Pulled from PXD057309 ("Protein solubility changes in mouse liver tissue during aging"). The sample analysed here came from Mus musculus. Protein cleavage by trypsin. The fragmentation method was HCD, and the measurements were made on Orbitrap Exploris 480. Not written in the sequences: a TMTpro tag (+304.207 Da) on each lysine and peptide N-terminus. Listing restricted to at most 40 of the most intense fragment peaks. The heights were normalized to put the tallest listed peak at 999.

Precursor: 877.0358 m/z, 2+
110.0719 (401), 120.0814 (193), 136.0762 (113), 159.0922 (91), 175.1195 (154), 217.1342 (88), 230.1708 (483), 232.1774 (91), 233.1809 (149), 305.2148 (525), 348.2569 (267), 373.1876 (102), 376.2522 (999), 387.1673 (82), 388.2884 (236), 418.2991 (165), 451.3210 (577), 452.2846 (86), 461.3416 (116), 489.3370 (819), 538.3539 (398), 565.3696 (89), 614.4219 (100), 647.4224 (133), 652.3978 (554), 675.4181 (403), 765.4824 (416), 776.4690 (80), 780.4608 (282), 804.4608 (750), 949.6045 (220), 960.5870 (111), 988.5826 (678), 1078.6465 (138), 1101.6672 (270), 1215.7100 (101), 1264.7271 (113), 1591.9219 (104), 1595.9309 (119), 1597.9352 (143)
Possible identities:
- ALWEALLNSK [high]
Mods: only the fixed ones | Explained intensity: 72% | Bonds covered: 8 of 9 | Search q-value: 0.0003 | Protein match: Sec1 family domain-containing protein 2 (Scfd2, Q8BTY8) | Residues whose order the peaks leave open: A5-L6
Peak identities:
110.0719 401 ?
120.0814 193 ?
136.0762 113 ?
159.0922 91 immonium W
175.1195 154 ?
217.1342 88 ?
230.1708 483 ?
232.1774 91 ?
233.1809 149 ?
305.2148 525 intact tag
348.2569 267 a1
373.1876 102 ?
376.2522 999 b1
387.1673 82 int. WEA
388.2884 236 ?
418.2991 165 ?
451.3210 577 y1
452.2846 86 ?
461.3416 116 a2
489.3370 819 b2
538.3539 398 y2
565.3696 89 ?
614.4219 100 ?
647.4224 133 a3
652.3978 554 y3
675.4181 403 b3
765.4824 416 y4
776.4690 80 a4
780.4608 282 ?
804.4608 750 b4
949.6045 220 y6
960.5870 111 a6
988.5826 678 b6
1078.6465 138 y7
1101.6672 270 b7
1215.7100 101 b8
1264.7271 113 y8
1591.9219 104 ?
1595.9309 119 ?
1597.9352 143 ?